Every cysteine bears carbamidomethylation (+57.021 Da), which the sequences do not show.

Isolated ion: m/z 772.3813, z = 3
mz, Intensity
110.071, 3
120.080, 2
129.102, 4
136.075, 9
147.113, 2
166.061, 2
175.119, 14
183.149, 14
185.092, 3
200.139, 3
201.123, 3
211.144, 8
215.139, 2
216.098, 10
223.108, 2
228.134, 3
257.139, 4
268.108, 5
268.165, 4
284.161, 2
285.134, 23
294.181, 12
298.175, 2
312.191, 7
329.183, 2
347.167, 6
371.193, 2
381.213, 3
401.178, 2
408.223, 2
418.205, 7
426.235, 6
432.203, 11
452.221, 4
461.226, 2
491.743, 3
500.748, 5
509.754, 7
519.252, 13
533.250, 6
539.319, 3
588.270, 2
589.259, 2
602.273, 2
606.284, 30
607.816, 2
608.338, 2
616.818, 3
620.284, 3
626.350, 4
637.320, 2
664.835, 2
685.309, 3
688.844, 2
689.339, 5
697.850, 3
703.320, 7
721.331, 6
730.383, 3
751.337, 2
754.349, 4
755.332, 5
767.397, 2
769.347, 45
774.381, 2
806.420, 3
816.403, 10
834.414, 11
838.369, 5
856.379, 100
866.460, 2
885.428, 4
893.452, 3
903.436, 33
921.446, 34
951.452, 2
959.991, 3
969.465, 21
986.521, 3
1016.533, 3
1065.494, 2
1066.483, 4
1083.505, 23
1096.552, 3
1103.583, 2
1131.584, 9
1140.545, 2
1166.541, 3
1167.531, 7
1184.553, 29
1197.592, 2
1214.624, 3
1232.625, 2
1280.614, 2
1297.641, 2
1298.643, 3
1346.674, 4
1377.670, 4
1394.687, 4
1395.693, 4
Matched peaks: 175.119 (y1 +R); 347.167 (y3 +GD); 418.205 (y4 +A); 519.252 (y5 +T); 606.284 (y6 +S); 769.347 (y7 +Y); 856.379 (y8 +S); 969.465 (y9 +L); 1083.505 (y10 +N); 1184.553 (y11 +T); 1297.641 (y12 +I); 1394.687 (y13 +P); 697.850 (y13^2+); 285.134 (b2 +FH); 432.203 (b3 +F); 533.250 (b4 +T); 620.284 (b5 +S); 721.331 (b6 +T); 834.414 (b7 +L); 921.446 (b8 +S); 461.226 (b8^2+); 509.754 (b9^2+ +P); 1131.584 (b10 +I); 1232.625 (b11 +T); 616.818 (b11^2+); 1346.674 (b12 +N); 730.383 (b13^2+ +L); 401.178 (y4-17); 588.270 (y6-18); 589.259 (y6-17); 751.337 (y7-18); 838.369 (y8-18); 951.452 (y9-18); 1065.494 (y10-18); 1066.483 (y10-17); 1166.541 (y11-18); 1167.531 (y11-17); 1280.614 (y12-17); 1377.670 (y13-17); 688.844 (y13-18^2+); 689.339 (y13-17^2+); 602.273 (b5-18); 703.320 (b6-18); 816.403 (b7-18); 903.436 (b8-18); 452.221 (b8-18^2+); 500.748 (b9-18^2+); 1214.624 (b11-18); 607.816 (b11-18^2+); 664.835 (b12-18^2+); 257.139 (a2); 806.420 (a7); 893.452 (a8); 1103.583 (a10); 183.149 (int. PI-28); 185.092 (int. SP); 200.139 (int. NL-28); 201.123 (int. LS); 211.144 (int. PI); 215.139 (int. TL); 216.098 (int. TN); 228.134 (int. NL); 294.181 (int. PIT-18); 298.175 (int. LSP); 312.191 (int. PIT); 329.183 (int. ITN); 426.235 (int. PITN); 539.319 (int. PITNL); 626.350 (int. PITNLS); 110.071 (Imm-H); 120.080 (Imm-F); 136.075 (Imm-Y); 1298.643 (y12 M+1); 1395.693 (y13 M+1)
Peptide candidates:
1. FHFTSTLSPITNLSYSTAGDR (firm)
Modified residues: none
Formula: C103H155N27O34
Monoisotopic mass: 2314.1230 Da
Precursor error: -0.4 ppm
Share of listed intensity explained: 90%
Measured neutral mass: 2314.122 Da
Stretches of unproven order: F1-H2, G19-D20
Looks chimeric with: ATLLIDHDKLTTEVQSYLEK/3 at m/z 773.08, with 147.113 (y1); 767.397 (y6); 866.460 (y7); 1096.552 (y9); 1197.592 (y10)

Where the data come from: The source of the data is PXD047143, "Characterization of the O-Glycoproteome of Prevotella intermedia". The origin of the sample is Prevotella intermedia ATCC 25611 = DSM 20706. The sample: strain: ATCC 25611. The digest was prepared with trypsin. Analysis was carried out on Orbitrap Fusion Lumos.